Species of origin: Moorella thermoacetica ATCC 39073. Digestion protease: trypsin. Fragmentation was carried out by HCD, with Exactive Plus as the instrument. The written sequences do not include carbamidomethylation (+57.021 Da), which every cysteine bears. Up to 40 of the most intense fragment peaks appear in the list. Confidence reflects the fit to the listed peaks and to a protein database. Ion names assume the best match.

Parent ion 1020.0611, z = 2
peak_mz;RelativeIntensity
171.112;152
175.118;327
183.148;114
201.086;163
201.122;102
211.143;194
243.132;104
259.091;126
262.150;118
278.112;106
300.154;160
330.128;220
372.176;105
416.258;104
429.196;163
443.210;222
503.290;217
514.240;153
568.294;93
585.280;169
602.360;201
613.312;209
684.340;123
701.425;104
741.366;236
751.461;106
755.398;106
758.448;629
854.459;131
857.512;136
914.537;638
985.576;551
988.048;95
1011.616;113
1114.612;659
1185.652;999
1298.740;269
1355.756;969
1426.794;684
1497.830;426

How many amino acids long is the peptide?
Length: 22 residues.

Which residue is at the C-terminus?
That is arginine (R).

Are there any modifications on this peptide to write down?
Nope.

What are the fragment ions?
171.112  b2
175.118  y1
201.086  int AE
243.132  int EL
259.091  int EE
300.154  b3
330.128  int AEE
372.176  int EEL
416.258  y4
429.196  b4
443.210  int AEEL
503.290  y5
602.360  y6
613.312  b6
701.425  y7
741.366  b8
758.448  y8
854.459  b9
857.512  y9
914.537  y10
985.576  y11
1114.612  y12
1185.652  y13
1298.740  y14
1355.756  y15
1426.794  y16
1497.830  y17

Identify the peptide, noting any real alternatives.
VAEELAAGLAEAGVGVVSGLAR (near certain)

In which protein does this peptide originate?
DNA protecting protein DprA (Moth_1025, Q2RJQ0), residues 129 to 150 (other genes whose proteins hold it: 1).

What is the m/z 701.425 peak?
Ion y7 is the peak at m/z 701.425: the last 7 residues (VVSGLAR), charge 1+.